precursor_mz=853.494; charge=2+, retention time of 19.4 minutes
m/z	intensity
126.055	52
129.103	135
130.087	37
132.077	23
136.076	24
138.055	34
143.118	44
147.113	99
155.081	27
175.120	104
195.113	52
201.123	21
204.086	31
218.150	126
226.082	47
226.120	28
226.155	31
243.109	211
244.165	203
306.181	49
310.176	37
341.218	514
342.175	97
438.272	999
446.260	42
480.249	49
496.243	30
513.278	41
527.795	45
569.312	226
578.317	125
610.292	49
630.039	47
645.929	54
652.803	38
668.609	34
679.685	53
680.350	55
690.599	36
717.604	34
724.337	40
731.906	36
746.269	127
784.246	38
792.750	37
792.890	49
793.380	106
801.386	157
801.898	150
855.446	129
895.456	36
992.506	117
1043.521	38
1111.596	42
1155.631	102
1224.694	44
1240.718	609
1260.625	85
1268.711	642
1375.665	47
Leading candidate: (cam)-GRPKAPQVYTIPPPK
Assignment confidence: weak
Could also be: GRPK(cam)APQVYTIPPPK (very weak)
The doubt is over which residue is modified.
Fragment matches under the best match: 147.11 -> y1, 244.17 -> y2, 341.22 -> y3, 438.27 -> y4, 446.26 -> b8++, 527.80 -> b9++, 1155.63 -> b10, 578.32 -> b10++, 1268.71 -> b11, 731.91 -> b13++, 129.10 -> y1-H2O, 130.09 -> y1-NH3, 226.16 -> y2-H2O, 569.31 -> b10-H2O++, 1240.72 -> a11, 195.11 -> int PP, 226.12 -> int PQ, 136.08 -> Imm-Y

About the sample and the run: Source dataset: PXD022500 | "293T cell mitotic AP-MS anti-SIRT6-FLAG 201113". Material from Homo sapiens was analysed. The sample: strain: HEK293T; material: cells; treatment: paclitaxel (mitotic arrest); time: mitosis; medium: DMEM with 10% fetal bovine serum; extract: anti-FLAG immunoprecipitation, in-gel digest. enzyme=trypsin. Peptides were fragmented with HCD and the spectra were recorded on Q Exactive HF.